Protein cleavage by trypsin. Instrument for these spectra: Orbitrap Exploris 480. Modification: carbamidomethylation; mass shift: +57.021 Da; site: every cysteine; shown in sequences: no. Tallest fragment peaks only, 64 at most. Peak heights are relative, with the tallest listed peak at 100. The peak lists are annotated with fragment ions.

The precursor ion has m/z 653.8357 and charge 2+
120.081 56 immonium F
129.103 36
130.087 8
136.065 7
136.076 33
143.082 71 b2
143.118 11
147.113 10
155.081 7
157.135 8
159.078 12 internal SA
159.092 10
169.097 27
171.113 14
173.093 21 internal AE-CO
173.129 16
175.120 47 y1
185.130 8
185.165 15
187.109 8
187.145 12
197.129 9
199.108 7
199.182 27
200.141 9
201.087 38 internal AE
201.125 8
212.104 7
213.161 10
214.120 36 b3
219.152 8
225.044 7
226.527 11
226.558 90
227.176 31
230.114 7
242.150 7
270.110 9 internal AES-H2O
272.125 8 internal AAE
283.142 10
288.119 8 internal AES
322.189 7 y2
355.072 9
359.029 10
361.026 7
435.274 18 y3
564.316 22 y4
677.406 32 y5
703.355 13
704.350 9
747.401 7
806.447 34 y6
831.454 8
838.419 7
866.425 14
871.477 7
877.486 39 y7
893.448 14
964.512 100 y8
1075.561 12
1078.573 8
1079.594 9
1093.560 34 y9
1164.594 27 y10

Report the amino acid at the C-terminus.
Arginine (R)

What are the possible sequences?
AAAESAELELFR
ID confidence: 0.99